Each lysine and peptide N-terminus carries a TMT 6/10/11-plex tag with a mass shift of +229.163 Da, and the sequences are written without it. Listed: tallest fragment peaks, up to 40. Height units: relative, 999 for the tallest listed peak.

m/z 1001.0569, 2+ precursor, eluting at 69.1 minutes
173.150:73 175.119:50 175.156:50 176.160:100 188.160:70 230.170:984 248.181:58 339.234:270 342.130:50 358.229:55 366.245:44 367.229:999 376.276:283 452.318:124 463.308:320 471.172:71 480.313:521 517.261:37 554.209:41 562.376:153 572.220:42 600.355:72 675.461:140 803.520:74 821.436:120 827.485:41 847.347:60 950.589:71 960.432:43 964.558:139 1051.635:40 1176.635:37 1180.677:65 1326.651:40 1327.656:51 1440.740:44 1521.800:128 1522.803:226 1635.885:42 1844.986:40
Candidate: HLPEDETFQLVSK (99%)
Modifications: only the fixed ones | Calculated mass: 2000.0984 Da | Precursor mass error: +0.4 ppm | Intensity explained: 82%
Labelled peaks: tag ion (230.170); a1 (339.234); internal PED (342.130); b1 (367.229); y1 (376.276); a2 (452.318); y2 (463.308); internal PEDE (471.172); b2 (480.313); b7-H2O++ (517.261); y3 (562.376); internal PEDET (572.220); y4 (675.461); y5 (803.520); b5 (821.436); y6 (950.589); y7 (1051.635); y8 (1180.677); b9 (1326.651); b9 M+1 (1327.656); y11 (1521.800); y11 M+1 (1522.803)

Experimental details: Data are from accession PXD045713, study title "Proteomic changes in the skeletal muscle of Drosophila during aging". The sample material stems from Drosophila melanogaster. Experimental condition: run type: fraction series; strain: w1118; material: thorax (skeletal muscle), male; mixed conditions: age 1 week and 8 weeks; fraction: 15. The proteins had been digested by trypsin. Peptides were fragmented with HCD and the spectra were recorded on Orbitrap Fusion.